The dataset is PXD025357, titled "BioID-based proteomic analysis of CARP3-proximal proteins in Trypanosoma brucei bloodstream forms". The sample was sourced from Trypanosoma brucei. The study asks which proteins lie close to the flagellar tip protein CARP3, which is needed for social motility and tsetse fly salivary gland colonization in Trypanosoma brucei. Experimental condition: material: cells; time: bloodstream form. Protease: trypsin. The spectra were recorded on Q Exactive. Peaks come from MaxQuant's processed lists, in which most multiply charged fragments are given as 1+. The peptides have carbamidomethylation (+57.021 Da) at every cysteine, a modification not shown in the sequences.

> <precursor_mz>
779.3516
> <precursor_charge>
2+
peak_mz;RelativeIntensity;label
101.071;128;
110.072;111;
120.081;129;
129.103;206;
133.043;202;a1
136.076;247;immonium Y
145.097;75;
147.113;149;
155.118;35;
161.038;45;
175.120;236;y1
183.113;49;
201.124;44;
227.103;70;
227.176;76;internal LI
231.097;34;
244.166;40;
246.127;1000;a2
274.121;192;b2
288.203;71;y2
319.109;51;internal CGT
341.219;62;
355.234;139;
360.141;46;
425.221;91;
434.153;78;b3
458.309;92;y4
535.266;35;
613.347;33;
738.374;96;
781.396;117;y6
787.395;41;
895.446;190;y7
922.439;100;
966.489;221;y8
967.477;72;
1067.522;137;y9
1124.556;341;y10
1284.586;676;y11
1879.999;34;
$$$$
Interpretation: CICGTANCYGLIR - 0.99
Elemental formula: C63H104N20O20S3 | Theoretical neutral mass: 1556.6898 Da | Error: -0.7 ppm | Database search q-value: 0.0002 | Measured neutral mass: 1556.689 Da | Order not shown by the fragments: C1-I2, C8-Y9, G10-L11